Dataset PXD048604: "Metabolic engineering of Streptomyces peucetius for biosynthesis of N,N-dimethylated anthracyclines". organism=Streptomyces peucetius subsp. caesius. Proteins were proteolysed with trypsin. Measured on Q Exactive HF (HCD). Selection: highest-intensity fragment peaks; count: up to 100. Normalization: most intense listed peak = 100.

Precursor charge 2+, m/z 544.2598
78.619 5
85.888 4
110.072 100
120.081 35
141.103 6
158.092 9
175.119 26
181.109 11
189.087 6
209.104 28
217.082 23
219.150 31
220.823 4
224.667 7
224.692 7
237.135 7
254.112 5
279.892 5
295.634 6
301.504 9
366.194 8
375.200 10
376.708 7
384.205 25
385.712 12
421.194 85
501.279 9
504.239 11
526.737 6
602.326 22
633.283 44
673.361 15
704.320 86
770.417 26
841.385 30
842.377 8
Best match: FVHAEEAER
Probability: 90%
Formula: C47H70N14O16; Monoisotopic mass: 1086.5094 Da; Precursor mass error: -4.0 ppm; Cleavages seen: 6 of 8; Taxon: Streptomyces peucetius; Observed mass: 1086.505 Da
Fragment assignments: Imm-H = 110.07 | y6 = 704.32 | y7^2 = 421.19 | y5 = 633.28 | Imm-F = 120.08 | a2 = 219.15 | y7 = 841.39 | internal HA = 209.10 | y1 = 175.12 | b3 = 384.21 | internal HA-CO = 181.11 | y4 = 504.24 | y3 = 375.20 | y1-NH3 = 158.09 | b3-H2O = 366.19 | internal VH = 237.14
Likely also present: TDTPATASAPR (2+, m/z 544.27): b2 = 217.08 | y5 = 501.28 | y6 = 602.33 | y7 = 673.36 | y8 = 770.42